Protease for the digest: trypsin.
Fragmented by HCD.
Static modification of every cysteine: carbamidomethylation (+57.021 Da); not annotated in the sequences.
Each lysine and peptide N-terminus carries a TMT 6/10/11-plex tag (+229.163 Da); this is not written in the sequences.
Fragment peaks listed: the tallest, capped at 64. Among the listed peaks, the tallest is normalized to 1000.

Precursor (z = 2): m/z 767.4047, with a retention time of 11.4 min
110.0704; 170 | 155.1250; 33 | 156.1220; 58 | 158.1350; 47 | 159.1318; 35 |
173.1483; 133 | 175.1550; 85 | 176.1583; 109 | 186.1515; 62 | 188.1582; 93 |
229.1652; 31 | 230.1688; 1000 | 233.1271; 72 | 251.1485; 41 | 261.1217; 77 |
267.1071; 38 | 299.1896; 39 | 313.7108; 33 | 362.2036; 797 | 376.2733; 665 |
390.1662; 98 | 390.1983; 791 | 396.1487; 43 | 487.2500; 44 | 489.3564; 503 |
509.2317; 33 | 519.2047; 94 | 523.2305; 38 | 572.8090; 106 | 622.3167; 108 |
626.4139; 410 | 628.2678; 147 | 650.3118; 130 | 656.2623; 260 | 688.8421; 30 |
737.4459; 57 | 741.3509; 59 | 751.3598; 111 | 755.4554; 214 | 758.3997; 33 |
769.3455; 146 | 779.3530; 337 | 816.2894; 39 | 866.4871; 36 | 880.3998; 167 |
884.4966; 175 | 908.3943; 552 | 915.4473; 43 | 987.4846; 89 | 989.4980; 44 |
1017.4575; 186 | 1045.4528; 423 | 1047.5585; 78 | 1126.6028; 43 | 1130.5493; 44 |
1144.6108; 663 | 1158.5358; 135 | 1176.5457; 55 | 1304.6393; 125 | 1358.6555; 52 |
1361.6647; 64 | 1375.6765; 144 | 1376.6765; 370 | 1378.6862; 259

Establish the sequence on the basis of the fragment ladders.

The precursor at m/z 767.4047 with charge 2+ has a neutral mass of 1532.795 Da.

y ions, from the C-terminus, starting at water plus a proton (19.018):
y1 376.2733: +357.2555 = K(+229.16)
y2 489.3564: +113.0831 = L/I
y3 626.4139: +137.0575 = H
y4 755.4554: +129.0415 = E
y5 884.4966: +129.0412 = E
y6 1047.5585: +163.0619 = Y
y7 1144.6108: +97.0523 = P
The whole peptide (MH+) lies 389.19 above the last y ion, matching C(+57.02) with the terminal +229.16

b ladder, starting at 1.007 for a proton, read from the N-terminus:
b1 390.1983: +389.1910 = C(+57.02) with the terminal +229.16
b2 487.2500: +97.0517 = P
b3 650.3118: +163.0618 = Y
b4 779.3530: +129.0412 = E
b5 908.3943: +129.0413 = E
b6 1045.4528: +137.0585 = H
b7 1158.5358: +113.0830 = L/I
Delta (MH+ - H2O - last b): 357.26 = K(+229.16)

CPYEEHIK matches; calculated mass 1532.806 Da. The masses do not tell L from I, so that choice is not read from the ladders.

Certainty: 99%
Peak assignments: y1 376.2733, y2 489.3564, y3 626.4139, y4 755.4554, y5 884.4966, y6 1047.5585, y7 1144.6108, y7²⁺ 572.8090, b1 390.1983, b2 487.2500, b3 650.3118, b4 779.3530, b5 908.3943, b6 1045.4528, b6²⁺ 523.2305, b7 1158.5358, y4-H2O 737.4459, y5-H2O 866.4871, y7-H2O 1126.6028, a1 362.2036, a3 622.3167, a4 751.3598, a5 880.3998, a6 1017.4575, prec-H2O²⁺ 758.3997, int. PY-CO 233.1271, int. HI 251.1485, int. PY 261.1217, int. EH 267.1071, int. PYE 390.1662, int. EEH 396.1487, int. EEHI 509.2317, int. PYEE 519.2047, int. PYEEH 656.2623, int. PYEEHI 769.3455, immonium H 110.0704, tag ion 230.1688